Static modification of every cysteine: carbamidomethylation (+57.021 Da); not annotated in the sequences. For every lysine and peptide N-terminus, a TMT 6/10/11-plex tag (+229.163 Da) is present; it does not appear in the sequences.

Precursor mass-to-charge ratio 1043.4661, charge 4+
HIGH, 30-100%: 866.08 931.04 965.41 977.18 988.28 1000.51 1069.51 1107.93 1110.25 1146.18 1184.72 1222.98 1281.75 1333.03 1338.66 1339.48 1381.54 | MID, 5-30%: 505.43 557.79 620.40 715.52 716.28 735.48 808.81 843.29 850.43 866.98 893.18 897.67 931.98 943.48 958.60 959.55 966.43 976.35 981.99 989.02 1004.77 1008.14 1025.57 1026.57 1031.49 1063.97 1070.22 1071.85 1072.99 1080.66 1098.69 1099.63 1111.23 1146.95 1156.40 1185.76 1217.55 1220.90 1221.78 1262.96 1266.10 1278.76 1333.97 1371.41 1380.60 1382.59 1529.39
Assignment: VGGGGTAGGDRWEGEDEDEDVKDN[Deamidated]WDDDDDEK, 0.15; VGGGGTAGGDRWEGEDEDEDVKDNWDDDDDEK with an M+1 precursor, 0.10
A deamidated peptide is hard to tell from a heavier isotope of the unmodified one.
Neutral mass: 4169.835 Da
Ion assignments, assuming the first:
m/z 1222.98: b30 3+
m/z 1110.25: b20 2+ or y23 3+
m/z 1069.51: b26 3+
m/z 1107.93: b27 3+
m/z 977.18: y12 2+
m/z 988.28: b18 2+
m/z 1184.72: b29 3+
m/z 1281.75: y31 3+
m/z 1146.18: b28 3+
m/z 965.41: y6
m/z 866.08: b16 2+
m/z 1381.54: y9
m/z 505.43: y2
m/z 1266.10: b31 3+
m/z 715.52: b13 2+
m/z 1220.90: y16 2+
m/z 620.40: y3
m/z 1278.76: y17 2+
m/z 966.43: y6 isotope
m/z 1371.41: y19 2+
m/z 735.48: y4
m/z 1080.66: y7
m/z 1529.39: y21 2+
m/z 850.43: y5
m/z 843.29: b9
m/z 1382.59: y9 isotope
m/z 557.79: b11 2+
m/z 958.60: b10

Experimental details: The material is from Homo sapiens. Protein digestion was performed with trypsin. MS/MS on Orbitrap Fusion Lumos, fragmentation by CID. Fragment m/z values are accurate only to about 0.5.